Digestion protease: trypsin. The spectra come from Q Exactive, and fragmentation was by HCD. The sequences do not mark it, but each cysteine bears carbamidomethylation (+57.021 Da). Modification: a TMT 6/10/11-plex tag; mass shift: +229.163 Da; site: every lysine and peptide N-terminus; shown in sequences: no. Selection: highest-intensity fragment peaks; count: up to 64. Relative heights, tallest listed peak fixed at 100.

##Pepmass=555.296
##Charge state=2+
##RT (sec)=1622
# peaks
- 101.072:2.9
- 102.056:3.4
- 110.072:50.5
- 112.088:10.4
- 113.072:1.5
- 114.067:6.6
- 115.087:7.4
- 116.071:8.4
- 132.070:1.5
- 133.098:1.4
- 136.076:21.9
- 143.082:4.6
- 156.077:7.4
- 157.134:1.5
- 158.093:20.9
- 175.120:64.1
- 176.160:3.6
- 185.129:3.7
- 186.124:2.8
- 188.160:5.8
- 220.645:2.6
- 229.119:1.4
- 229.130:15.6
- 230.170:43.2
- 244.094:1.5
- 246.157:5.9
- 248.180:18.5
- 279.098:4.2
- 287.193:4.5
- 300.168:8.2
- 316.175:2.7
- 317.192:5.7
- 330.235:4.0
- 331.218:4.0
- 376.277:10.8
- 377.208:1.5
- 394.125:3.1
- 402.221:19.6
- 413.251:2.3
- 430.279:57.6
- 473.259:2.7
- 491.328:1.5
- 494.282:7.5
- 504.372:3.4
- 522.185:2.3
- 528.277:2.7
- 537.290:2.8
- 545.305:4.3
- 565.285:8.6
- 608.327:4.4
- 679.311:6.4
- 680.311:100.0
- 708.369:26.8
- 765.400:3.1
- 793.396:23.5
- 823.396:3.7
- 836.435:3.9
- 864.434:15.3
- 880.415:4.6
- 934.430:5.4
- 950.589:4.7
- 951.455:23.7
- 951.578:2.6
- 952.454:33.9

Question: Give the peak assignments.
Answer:
* 112.088 = R-17 immonium
* 115.087 = internal AA-28
* 136.076 = Y immonium
* 143.082 = internal AA
* 157.134 = internal IA-28
* 158.093 = y1-17
* 175.120 = y1
* 185.129 = internal IA
* 229.119 = internal DI
* 229.130 = y2-17
* 230.170 = whole tag
* 246.157 = y2
* 279.098 = internal DY
* 287.193 = b1
* 300.168 = y3-17
* 317.192 = y3
* 394.125 = internal DYD
* 402.221 = b2
* 413.251 = y4-17
* 430.279 = y4
* 528.277 = y5-17
* 537.290 = a3
* 545.305 = y5
* 565.285 = b3
* 680.311 = b4
* 708.369 = y6
* 765.400 = a5
* 793.396 = b5
* 823.396 = y7
* 836.435 = a6
* 864.434 = b6

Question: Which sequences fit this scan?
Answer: GDYDIAAR - 0.99

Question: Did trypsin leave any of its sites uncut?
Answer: The peptide contains none.